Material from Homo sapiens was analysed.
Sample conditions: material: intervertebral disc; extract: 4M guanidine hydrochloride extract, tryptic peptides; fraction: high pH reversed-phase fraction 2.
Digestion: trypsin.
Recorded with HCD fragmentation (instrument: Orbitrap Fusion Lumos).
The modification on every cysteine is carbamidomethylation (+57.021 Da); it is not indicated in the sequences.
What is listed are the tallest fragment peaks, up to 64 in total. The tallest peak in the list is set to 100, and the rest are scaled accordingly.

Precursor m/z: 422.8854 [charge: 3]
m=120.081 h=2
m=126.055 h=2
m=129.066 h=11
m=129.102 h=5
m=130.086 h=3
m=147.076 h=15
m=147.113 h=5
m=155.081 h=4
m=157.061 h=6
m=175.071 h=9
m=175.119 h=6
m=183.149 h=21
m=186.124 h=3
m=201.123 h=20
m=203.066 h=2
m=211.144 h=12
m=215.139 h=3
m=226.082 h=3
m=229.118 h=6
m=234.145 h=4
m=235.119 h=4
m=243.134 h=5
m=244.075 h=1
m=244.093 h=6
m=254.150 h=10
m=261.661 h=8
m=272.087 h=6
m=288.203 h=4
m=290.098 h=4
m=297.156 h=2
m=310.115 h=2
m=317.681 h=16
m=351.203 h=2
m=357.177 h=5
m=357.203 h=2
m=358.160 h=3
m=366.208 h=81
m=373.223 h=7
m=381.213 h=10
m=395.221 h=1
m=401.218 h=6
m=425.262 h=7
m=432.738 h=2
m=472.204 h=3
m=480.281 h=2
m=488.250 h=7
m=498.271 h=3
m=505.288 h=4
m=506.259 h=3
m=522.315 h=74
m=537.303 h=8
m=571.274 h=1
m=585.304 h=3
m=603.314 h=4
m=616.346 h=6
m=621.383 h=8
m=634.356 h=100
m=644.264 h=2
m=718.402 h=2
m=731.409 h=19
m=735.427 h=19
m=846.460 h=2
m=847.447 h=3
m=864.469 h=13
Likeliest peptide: SSDLENVPHLR 0.99
PTMs: none
Molecular formula: C53H87N17O19
Precursor error: -1.6 ppm
Share of listed intensity explained: 33%
Bond coverage: 9 of 10
Protein: Prolargin (PRELP, P51888)
Location: 343-353
Neutral mass: 1265.634 Da
Order taken from the database: none
Fragment annotation:
147.08  a2
157.06  b2-H2O
175.07  b2
175.12  y1
261.66  y4^2+
272.09  b3-H2O
288.20  y2
290.10  b3
357.18  internal LEN
358.16  internal DLE
425.26  y3
432.74  y7^2+
472.20  internal DLEN
505.29  y4-NH3
522.32  y4
621.38  y5
718.40  y6-NH3
735.43  y6
846.46  y7-H2O
847.45  y7-NH3
864.47  y7